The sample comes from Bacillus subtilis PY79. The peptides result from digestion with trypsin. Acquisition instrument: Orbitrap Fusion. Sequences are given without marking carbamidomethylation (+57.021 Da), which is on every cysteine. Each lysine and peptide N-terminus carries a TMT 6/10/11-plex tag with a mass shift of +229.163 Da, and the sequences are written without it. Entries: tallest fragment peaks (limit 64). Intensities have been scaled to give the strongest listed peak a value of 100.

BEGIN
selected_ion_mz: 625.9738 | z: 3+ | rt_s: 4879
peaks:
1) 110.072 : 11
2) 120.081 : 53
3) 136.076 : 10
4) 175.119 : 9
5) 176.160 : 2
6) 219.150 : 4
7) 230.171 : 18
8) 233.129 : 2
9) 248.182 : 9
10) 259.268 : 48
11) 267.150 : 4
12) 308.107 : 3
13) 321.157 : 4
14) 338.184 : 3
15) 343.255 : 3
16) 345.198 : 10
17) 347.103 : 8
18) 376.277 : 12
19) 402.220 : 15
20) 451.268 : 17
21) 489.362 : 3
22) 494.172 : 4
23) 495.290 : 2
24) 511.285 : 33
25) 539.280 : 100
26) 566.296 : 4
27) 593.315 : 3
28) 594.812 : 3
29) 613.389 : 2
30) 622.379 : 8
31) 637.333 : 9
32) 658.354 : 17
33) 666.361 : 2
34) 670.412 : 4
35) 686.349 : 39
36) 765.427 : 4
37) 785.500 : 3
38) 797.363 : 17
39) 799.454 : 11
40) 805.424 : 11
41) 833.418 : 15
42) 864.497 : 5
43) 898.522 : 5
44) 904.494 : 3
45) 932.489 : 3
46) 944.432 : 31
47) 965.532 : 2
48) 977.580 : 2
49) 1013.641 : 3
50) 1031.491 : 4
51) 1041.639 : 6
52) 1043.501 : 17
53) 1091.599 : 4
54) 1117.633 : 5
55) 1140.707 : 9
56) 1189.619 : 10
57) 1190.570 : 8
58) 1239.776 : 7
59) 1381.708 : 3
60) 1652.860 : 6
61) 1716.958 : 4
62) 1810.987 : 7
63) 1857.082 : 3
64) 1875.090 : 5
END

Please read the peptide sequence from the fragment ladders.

Neutral mass 1874.900 Da (precursor m/z 625.9738, 3+).

Beginning at water plus a proton (19.018), read the y ions from the C-terminus:
y1 175.119: +156.101 = R
y2 338.184: +163.065 = Y
y3 451.268: +113.084 = L/I
y4 566.296: +115.028 = D
y5 637.333: +71.037 = A
y6 797.363: +160.030 = C(+57.02)
y7 944.432: +147.069 = F
y8 1043.501: +99.069 = V
y9 1190.570: +147.069 = F
Step from the final y ion to the whole peptide (MH+): 685.34 = residues left unassigned

Starting from a proton (1.007), the b series reads from the N-terminus:
b1 345.198: +344.191 = maybe D, after taking off the terminal +229.16
b2 402.220: +57.022 = G
b3 539.280: +137.060 = H
b4 686.349: +147.069 = F
b5 833.418: +147.069 = F
b6 932.489: +99.071 = V

Combined: {344.191}GHFFVFCADLYR. These steps give only the mass of each gap. L is written for L/I.

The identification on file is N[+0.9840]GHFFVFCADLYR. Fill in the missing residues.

- [+229.1629]-N[+0.9840]: calculated 344.190, observed 344.191
Whole peptide: calculated 1874.898 Da, measured 1874.900.

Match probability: 0.99
Explained peaks: {"110.072": "imm H", "120.081": "imm F", "136.076": "imm Y", "175.119": "y1", "230.171": "intact tag", "308.107": "int FC", "321.157": "y2-NH3", "338.184": "y2", "345.198": "b1", "347.103": "int CAD", "402.220": "b2", "451.268": "y3", "494.172": "int FCAD", "511.285": "a3", "539.280": "b3", "566.296": "y4", "637.333": "y5", "658.354": "a4", "686.349": "b4", "797.363": "y6", "805.424": "a5", "833.418": "b5", "904.494": "a6", "932.489": "b6", "944.432": "y7", "1043.501": "y8", "1190.570": "y9"}